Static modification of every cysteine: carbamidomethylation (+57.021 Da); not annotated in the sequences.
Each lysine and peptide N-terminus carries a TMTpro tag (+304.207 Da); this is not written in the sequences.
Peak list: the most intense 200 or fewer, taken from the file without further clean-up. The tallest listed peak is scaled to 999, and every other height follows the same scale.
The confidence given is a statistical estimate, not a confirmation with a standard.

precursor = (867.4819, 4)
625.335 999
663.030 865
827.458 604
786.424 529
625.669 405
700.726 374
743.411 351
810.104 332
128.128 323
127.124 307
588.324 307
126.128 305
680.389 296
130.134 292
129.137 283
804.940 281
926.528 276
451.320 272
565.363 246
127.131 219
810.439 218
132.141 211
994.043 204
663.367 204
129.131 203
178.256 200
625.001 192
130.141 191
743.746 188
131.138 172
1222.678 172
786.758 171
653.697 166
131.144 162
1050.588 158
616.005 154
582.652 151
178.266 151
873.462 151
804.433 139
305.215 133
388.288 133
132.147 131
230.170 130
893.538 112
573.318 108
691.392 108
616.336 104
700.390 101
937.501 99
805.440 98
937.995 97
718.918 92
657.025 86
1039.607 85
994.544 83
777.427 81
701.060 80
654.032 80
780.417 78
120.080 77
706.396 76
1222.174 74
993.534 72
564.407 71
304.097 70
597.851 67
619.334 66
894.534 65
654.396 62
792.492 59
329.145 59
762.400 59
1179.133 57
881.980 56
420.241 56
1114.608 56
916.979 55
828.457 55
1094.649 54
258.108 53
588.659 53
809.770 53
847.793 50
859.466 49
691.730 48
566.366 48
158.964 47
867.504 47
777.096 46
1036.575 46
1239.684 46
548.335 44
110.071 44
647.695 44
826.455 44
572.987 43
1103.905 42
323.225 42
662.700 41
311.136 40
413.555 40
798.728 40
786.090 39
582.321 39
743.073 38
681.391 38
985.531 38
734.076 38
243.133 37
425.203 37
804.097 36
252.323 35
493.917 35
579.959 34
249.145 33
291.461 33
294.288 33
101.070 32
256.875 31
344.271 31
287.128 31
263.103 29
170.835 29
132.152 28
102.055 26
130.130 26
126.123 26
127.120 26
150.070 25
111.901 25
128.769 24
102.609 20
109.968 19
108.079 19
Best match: N(deam)NIDKLEGDHQLIQEALVFDNK
Match probability: 95%
Modifications: deamidation on N1
Share of listed intensity explained: 73%
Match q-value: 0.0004
From protein: Alpha-actinin-2 (Actn2, Q9JI91)
Neutral mass: 3465.898 Da
Peaks accounted for: 451.320 = y1 | 565.363 = y2 | 680.389 = y3 | 827.458 = y4 | 926.528 = y5 | 1039.607 = y6 | 1239.684 = y8 | 420.241 = b1 | 762.400 = b4 | 597.851 = b5 2+ | 654.396 = b6 2+ | 718.918 = b7 2+ | 804.940 = b9 2+ | 873.462 = b10 2+ | 582.652 = b10 3+ | 937.501 = b11 2+ | 625.335 = b11 3+ | 994.043 = b12 2+ | 663.030 = b12 3+ | 1050.588 = b13 2+ | 700.726 = b13 3+ | 1114.608 = b14 2+ | 743.411 = b14 3+ | 1179.133 = b15 2+ | 786.424 = b15 3+ | 810.104 = b16 3+ | 847.793 = b17 3+ | 548.335 = y2-NH3 | 1222.678 = y8-NH3 | 985.531 = b12-NH3 2+ | 243.133 = int. LE | 258.108 = int. QE | 263.103 = int. FD | 311.136 = int. QEA-H2O | 329.145 = int. QEA | 101.070 = Q immonium | 102.055 = E immonium | 110.071 = H immonium | 120.080 = F immonium | 305.215 = whole tag | 126.123 = reporter | 126.128 = reporter | 127.120 = reporter | 127.124 = reporter | 127.131 = reporter | 128.128 = reporter | 129.131 = reporter | 129.137 = reporter | 130.130 = reporter | 130.134 = reporter | 130.141 = reporter | 131.138 = reporter | 131.144 = reporter | 132.141 = reporter | 132.147 = reporter | 132.152 = reporter | 566.366 = y2 iso1 | 625.669 = b11 3+ iso1 | 663.367 = b12 3+ iso1 | 681.391 = y3 iso1 | 701.060 = b13 3+ iso1 | 743.746 = b14 3+ iso1 | 786.758 = b15 3+ iso1 | 805.440 = b9 2+ iso1 | 810.439 = b16 3+ iso1 | 828.457 = y4 iso1 | 937.995 = b11 2+ iso1 | 994.544 = b12 2+ iso1

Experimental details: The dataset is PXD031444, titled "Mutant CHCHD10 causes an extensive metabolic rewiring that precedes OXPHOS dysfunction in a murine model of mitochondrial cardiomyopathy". The biological source of the sample is Mus musculus. Conditions of this sample: material: heart. enzyme=trypsin. Fragmentation by HCD; spectra measured on Orbitrap Fusion Lumos.